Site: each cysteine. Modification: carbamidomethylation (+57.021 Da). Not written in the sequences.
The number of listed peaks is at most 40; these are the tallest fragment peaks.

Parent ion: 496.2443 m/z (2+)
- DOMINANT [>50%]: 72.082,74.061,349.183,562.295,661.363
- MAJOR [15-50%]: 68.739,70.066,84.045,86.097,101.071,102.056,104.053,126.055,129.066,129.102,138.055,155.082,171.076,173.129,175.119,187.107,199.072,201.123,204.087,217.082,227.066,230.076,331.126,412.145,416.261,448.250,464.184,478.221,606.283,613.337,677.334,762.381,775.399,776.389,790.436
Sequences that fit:
- TN[+0.9840]NVNVSSR [85%]
- TNN[+0.9840]VNVSSR [10%]
Modified residues: deamidation on N2
Theoretical neutral mass: 990.4730 Da
Precursor mass error: +1.0 ppm
Protein match: Ribonuclease H2 subunit B (RNASEH2B, Q5TBB1)
Position in protein: 180-188
Taxon: Homo sapiens
Measured neutral mass: 990.474 Da
Stretches of unproven order: T1-N2
Peaks accounted for (best match):
72.082	imm V
74.061	a1
175.119	y1
187.107	int(VS)
199.072	b2-H2O
217.082	b2
230.076	int(N[+0.9840]N)
331.126	b3
349.183	y3
448.250	y4
562.295	y5
661.363	y6
775.399	y7

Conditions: Taxonomy: Homo sapiens. Sample details: material: cord blood-derived erythroid cells; method: label-free, Q Exactive. Digest: trypsin. The technique used to fragment the peptides was HCD.